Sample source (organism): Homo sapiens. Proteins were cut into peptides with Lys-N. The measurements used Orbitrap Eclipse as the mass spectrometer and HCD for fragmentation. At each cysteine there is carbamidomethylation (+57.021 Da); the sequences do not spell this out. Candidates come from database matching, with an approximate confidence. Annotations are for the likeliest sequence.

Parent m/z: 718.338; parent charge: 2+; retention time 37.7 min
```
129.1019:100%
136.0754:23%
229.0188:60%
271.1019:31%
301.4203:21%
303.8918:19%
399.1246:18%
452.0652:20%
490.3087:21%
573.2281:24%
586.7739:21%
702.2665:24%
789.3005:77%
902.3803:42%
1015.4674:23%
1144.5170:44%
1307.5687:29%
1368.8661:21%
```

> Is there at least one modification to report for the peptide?
The answer is no.

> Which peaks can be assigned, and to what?
y8 at 789.3005, y11 at 1144.5170, y9 at 902.3803, y2 at 271.1019, y12 at 1307.5687, y6 at 573.2281, y7 at 702.2665, y10 at 1015.4674, imm Y at 136.0754

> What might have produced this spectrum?
KYELISETGGSHD
Assignment confidence: very high, 99%
Also possible: -

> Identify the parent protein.
Spermatid perinuclear RNA-binding protein (STRBP, Q96SI9), residues 526 to 538; the same sequence is also encoded elsewhere (other genes: 1).